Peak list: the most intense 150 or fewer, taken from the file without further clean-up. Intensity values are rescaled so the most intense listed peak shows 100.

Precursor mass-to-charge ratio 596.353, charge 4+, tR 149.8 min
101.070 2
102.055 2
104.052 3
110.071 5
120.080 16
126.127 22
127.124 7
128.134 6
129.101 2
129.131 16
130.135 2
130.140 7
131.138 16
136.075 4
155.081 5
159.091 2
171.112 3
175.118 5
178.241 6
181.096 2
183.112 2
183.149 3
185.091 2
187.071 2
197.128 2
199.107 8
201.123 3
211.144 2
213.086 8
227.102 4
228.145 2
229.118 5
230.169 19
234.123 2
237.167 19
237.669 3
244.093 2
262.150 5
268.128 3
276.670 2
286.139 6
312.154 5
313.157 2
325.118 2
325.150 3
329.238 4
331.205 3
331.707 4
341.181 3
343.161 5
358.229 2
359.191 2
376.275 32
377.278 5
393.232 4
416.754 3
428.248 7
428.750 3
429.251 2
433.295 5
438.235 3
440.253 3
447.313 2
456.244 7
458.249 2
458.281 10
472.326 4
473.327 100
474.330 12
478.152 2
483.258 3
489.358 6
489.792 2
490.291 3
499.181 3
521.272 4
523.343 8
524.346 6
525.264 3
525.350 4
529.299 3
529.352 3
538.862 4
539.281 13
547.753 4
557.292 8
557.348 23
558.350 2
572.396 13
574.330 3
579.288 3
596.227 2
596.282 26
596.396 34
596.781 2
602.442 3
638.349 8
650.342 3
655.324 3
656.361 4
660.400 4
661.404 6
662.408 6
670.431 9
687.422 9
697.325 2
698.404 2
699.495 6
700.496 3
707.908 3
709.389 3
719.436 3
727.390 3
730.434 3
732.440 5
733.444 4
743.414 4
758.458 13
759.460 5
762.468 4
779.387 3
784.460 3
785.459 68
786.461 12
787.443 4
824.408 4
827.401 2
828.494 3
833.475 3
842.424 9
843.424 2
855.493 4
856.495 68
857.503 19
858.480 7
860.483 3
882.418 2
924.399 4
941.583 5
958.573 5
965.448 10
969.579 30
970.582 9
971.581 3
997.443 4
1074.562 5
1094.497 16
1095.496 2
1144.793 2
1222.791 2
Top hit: (tmt)-VEVLDAIPTSGLTVADVPK(tmt)
Posterior probability: 0.99
Other candidates: none
Modifications: a TMT 6/10/11-plex tag on the N-terminus and a TMT 6/10/11-plex tag on K19
Monoisotopic mass: 2381.3823 Da
Share of listed intensity explained: 60%
Bonds covered: 13 of 18
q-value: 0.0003
Protein: 1-acylglycerol-3-phosphate O-acyltransferase (AGPAT2, A0ABI8A931)
Neutral mass: 2381.383 Da
Identified fragments: y2 473.327; b6 856.495; b5 785.459; y1 376.275; b7 969.579; b3 557.348; reporter ion 126.127; y2++ 237.167; b6 isotope 857.503; cleaved tag 230.169; reporter ion 129.131; reporter ion 131.138; y3 572.396; y5 758.458; b5 isotope 786.461; y2 isotope 474.330; b2 458.281; b4 670.431; b7 isotope 970.582; y4 687.422; int(PT) 199.107; int(PTSGLT) 557.292; reporter ion 130.140; reporter ion 127.124; int(PTSGL) 456.244; reporter ion 128.134; int(PTS) 286.139; y1 isotope 377.278; int(EV) 229.118; int(DVP) 312.154; int(PTSG) 343.161; y7 958.573; a7 941.583; y5 isotope 759.460; b1 329.238; int(TV) 201.123; int(GL) 171.112; y2++ isotope 237.669; a3 529.352; int(PTS-H2O) 268.128; b7 2nd isotope 971.581; int(IP-CO) 183.149; int(TSGL) 359.191; b3 isotope 558.350; int(TV-H2O) 183.112; int(VP) 197.128; int(PT-H2O) 181.096; int(DA) 187.071; reporter ion 130.135; int(IP) 211.144; int(DVP) isotope 313.157; y12-H2O++ 698.404; imm. E 102.055

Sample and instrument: Sample from Felis catus. Experimental condition: material: kidney cortex. For digestion, trypsin was used. Instrument used: Orbitrap Fusion Lumos.